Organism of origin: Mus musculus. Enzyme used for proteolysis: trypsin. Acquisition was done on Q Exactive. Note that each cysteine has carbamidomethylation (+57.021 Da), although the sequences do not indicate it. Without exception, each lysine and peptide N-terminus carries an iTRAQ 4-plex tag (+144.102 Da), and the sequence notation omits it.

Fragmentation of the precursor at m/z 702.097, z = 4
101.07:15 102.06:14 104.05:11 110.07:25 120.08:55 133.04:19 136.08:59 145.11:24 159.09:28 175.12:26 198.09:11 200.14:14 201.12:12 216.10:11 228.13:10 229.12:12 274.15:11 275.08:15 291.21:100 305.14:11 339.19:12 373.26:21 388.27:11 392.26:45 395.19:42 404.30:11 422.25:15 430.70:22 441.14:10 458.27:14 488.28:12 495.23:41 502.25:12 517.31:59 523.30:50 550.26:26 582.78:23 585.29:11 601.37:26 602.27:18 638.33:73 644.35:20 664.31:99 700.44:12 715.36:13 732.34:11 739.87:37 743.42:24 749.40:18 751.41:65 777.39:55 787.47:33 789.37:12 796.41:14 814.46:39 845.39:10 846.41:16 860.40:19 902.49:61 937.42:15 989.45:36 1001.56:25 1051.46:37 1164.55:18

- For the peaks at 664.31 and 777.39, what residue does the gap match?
  The gap equals 113.08 and corresponds to leucine or isoleucine (L/I), which has a residue mass of 113.08.

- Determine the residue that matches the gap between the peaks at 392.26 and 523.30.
  The match is methionine (M): gap 131.04, residue mass 131.04.

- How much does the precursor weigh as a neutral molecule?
  2804.359 Da, found by subtracting 1.00728 from the m/z and multiplying the difference by 4.

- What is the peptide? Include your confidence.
  EFENICNLYGLDSQNIIDMTK
Estimated probability: 99%

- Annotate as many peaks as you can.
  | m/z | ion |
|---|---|
| 101.07 | immonium Q |
| 102.06 | immonium E |
| 104.05 | immonium M |
| 120.08 | immonium F |
| 133.04 | immonium C(cam) |
| 136.08 | immonium Y |
| 145.11 | tag ion |
| 198.09 | SQ-H2O internal |
| 200.14 | NI-CO internal |
| 201.12 | LD-CO internal |
| 216.10 | SQ internal |
| 228.13 | NI internal |
| 229.12 | LD internal |
| 274.15 | b1 |
| 275.08 | CN internal |
| 291.21 | y1 |
| 392.26 | y2 |
| 523.30 | y3 |
| 550.26 | b3 |
| 638.33 | y4 |
| 664.31 | b4 |
| 751.41 | y5 |
| 777.39 | b5 |
| 937.42 | b6 |
| 1051.46 | b7 |
| 1164.55 | b8 |